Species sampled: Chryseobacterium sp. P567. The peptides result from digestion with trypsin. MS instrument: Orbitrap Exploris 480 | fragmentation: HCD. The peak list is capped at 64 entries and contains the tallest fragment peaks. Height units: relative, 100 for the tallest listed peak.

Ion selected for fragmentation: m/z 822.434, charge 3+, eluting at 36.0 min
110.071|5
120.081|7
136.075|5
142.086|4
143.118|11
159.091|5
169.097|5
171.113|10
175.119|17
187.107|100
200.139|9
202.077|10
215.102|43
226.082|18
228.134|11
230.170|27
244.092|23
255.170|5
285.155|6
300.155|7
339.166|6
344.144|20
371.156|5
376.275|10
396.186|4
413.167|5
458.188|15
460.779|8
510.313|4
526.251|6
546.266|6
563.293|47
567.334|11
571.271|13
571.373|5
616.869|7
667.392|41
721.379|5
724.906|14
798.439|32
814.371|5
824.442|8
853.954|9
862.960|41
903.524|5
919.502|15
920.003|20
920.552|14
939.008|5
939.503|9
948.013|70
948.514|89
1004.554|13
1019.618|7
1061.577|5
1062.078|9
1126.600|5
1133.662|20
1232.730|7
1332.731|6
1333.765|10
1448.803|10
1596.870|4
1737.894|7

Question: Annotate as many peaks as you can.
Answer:
175.119,y1
563.293,y5
920.552,y6
460.779,y6++
1019.618,y7
510.313,y7++
1133.662,y8
567.334,y8++
1232.730,y9
616.869,y9++
667.392,y10++
1448.803,y11
724.906,y11++
798.439,y12++
862.960,y13++
919.502,y14++
948.013,y15++
1004.554,y16++
1061.577,y17++
215.102,b2
344.144,b3
458.188,b4
571.271,b5
546.266,y5-NH3
903.524,y6-NH3
853.954,y13-H2O++
939.008,y15-H2O++
939.503,y15-NH3++
187.107,a2
143.118,int. LG-CO
171.113,int. LG
200.139,int. NL-CO
226.082,int. EN-H2O
228.134,int. NL
244.092,int. EN
285.155,int. NLG
300.155,int. GLE
571.373,int. NVK[+229.1629]
120.081,imm(F)
136.075,imm(Y)
230.170,whole tag
920.003,y14++ iso1
948.514,y15++ iso1
1062.078,y17++ iso1

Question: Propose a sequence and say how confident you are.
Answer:
1. DVENLGLEFDTVNVK[+229.1629]PGYAR (prob. 0.99)

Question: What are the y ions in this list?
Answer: y1, y5, y6, y7, y8, y9, y10, y11, y12, y13, y14, y15, y16 and y17.

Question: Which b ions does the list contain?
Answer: b2, b3, b4 and b5.